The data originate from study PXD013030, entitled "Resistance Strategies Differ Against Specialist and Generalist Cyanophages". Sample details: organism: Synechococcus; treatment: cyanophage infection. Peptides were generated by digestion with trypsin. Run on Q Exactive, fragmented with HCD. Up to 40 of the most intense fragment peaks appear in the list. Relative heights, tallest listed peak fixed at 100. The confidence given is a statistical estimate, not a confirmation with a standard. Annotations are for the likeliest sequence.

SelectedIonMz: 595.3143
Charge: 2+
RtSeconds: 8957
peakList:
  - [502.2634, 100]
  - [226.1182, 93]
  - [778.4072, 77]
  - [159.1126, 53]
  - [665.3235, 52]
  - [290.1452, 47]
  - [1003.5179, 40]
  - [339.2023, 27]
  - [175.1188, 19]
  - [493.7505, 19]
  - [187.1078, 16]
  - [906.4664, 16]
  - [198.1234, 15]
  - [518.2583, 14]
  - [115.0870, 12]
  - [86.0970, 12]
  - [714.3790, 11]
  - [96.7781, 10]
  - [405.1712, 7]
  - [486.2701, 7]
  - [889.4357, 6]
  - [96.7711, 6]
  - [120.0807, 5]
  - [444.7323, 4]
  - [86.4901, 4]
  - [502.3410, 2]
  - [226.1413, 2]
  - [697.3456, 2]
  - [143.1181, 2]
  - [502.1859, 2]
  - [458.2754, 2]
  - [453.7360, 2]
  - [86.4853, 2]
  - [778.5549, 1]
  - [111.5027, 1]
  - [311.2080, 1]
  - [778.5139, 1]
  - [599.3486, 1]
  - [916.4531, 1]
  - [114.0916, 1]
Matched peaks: y(1) +R = 175.1188 | y(2) +D = 290.1452 | y(3) +D = 405.1712 | y(4) +I = 518.2583 | y(5) +F = 665.3235 | y(6) +I = 778.4072 | y(7) +Q = 906.4664 | y(7) 2+ = 453.7360 | y(8) +P = 1003.5179 | y(8) 2+ = 502.2634 | b(2) +SV = 187.1078 | y(7)-NH3 = 889.4357 | y(7)-H2O 2+ = 444.7323 | y(8)-NH3 2+ = 493.7505 | a(2) = 159.1126 | internal-PQ-CO = 198.1234 | internal-PQ = 226.1182 | internal-PQI = 339.2023 | internal-PQIF = 486.2701 | internal-PQIFID = 714.3790 | imm. L/I = 86.0970 | imm. F = 120.0807
Potential peptides:
  SVPQIFIDDR [99%]
Mods: none | Precursor error: +0.1 ppm | Matched intensity: 92% | Order not shown by the fragments: S1-V2